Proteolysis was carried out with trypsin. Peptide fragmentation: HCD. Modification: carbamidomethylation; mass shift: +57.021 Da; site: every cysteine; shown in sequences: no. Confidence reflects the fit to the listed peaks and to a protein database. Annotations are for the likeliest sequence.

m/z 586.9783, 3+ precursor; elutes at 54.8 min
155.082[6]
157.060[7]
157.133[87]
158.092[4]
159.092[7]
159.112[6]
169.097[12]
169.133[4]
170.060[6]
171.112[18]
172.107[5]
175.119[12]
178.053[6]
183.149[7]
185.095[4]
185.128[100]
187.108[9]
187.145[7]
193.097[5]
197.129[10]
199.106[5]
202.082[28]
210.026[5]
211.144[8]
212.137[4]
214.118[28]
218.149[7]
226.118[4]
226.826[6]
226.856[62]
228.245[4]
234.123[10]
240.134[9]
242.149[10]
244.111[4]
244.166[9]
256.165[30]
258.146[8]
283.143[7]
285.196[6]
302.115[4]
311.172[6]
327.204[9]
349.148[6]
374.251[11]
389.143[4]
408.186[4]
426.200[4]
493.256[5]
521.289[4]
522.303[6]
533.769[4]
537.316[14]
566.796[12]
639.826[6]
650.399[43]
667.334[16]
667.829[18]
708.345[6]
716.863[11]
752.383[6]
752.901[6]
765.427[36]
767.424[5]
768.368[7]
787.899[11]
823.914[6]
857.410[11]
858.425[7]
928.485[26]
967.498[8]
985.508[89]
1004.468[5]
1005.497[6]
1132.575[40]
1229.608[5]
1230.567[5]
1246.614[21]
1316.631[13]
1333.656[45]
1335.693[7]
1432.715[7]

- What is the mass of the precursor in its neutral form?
  1757.913 Da, where the mass equals 3 times (m/z − 1.00728).

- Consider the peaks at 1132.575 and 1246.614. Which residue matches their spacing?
  Subtraction gives 114.039, which matches the residue mass of asparagine (N) (114.043).

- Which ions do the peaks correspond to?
  218.149 y2
374.251 y3
537.316 y4
650.399 y5
765.427 y6
928.485 y7
985.508 y8
493.256 y8++
1132.575 y9
566.796 y9++
1246.614 y10
1333.656 y11
667.334 y11++
1432.715 y12
716.863 y12++
752.383 y13++
787.899 y14++
185.128 b2
256.165 b3
327.204 b4
967.498 y8-H2O
1229.608 y10-NH3
1316.631 y11-NH3
708.345 y12-NH3++
157.133 a2
159.112 internal VS-CO
169.097 internal VS-H2O
171.112 internal AV
187.108 internal VS
202.082 internal SN
214.118 internal AAA
240.134 internal AVS-H2O
242.149 internal AAV
258.146 internal AVS
349.148 internal SNF

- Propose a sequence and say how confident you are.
  LAAAVSNFGYDLYRAK
Estimated probability: 99%
Other possibilities: none

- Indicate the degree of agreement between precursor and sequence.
  Using the theoretical m/z of 586.9773, one obtains an error of +1.7 ppm.